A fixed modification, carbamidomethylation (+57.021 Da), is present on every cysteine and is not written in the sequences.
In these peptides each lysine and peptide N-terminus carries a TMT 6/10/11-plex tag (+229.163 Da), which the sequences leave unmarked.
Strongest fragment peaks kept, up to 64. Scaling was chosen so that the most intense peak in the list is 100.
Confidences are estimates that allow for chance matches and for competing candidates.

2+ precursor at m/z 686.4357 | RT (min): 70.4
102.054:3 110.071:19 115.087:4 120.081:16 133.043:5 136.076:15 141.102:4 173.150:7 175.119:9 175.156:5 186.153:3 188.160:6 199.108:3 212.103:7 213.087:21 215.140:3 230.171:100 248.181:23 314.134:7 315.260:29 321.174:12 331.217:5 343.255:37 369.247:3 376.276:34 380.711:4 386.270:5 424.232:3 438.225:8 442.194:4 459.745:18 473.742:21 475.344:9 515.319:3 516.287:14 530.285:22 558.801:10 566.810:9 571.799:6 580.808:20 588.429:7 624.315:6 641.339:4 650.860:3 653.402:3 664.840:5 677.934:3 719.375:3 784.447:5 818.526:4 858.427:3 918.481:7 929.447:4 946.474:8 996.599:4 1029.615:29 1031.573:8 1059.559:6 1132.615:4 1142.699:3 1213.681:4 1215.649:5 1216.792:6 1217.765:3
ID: LPNTELVK - 99%
Modified residues: only the fixed ones; Calculated mass: 1370.8539 Da; Mass error: +2.1 ppm; Share of listed intensity explained: 39%; Bonds covered: 5 of 7; Species: Bos taurus; Measured neutral mass: 1370.857 Da; Order not fixed by the main ion series: P2-N3, T4-E5
What each peak is:
imm. E: 102.054
intact tag: 230.171
a1+: 315.260
b1+: 343.255
y1+: 376.276
internal-PNTE: 442.194
y2+: 475.344
y3+: 588.429
b5+: 784.447
y5+: 818.526
b7+: 996.599
y7+: 1029.615

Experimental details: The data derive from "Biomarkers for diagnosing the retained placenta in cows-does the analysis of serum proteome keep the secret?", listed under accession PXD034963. The sample was sourced from Bos taurus. The sample: material: serum; time: 12-24 h after calving; mixed groups: retained placenta and physiologic puerperium samples plus pooled internal standard. Digestion was done with trypsin. Instrument of acquisition: Q Exactive.